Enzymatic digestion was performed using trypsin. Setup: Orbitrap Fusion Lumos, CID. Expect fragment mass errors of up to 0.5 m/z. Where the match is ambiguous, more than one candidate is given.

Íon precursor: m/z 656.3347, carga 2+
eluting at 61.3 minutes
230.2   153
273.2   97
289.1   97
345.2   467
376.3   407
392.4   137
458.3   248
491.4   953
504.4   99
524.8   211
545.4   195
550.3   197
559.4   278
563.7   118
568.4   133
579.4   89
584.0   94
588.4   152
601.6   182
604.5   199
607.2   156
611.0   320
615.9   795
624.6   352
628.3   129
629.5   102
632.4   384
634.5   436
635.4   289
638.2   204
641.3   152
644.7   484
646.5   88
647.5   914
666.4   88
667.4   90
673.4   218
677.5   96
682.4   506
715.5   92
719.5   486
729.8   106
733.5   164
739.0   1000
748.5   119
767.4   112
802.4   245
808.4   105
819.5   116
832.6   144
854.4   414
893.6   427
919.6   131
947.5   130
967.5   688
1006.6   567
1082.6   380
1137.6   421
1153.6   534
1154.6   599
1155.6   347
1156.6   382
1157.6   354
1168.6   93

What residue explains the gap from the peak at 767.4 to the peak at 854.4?
A gap of 87.0 fits serine (S), residue mass 87.0.

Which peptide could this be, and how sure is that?
[+229.1629]-DLSTSC[+57.0215]LMR
ID confidence: 99%
Could also be: none

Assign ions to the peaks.
m/z 289.1: y2-17
m/z 345.2: b1
m/z 458.3: b2
m/z 545.4: b3
m/z 579.4: y4
m/z 646.5: b4
m/z 647.5: precursor-18^2
m/z 666.4: y5
m/z 715.5: b5-18
m/z 733.5: b5
m/z 767.4: y6
m/z 854.4: y7
m/z 893.6: b6
m/z 967.5: y8
m/z 1006.6: b7
m/z 1137.6: b8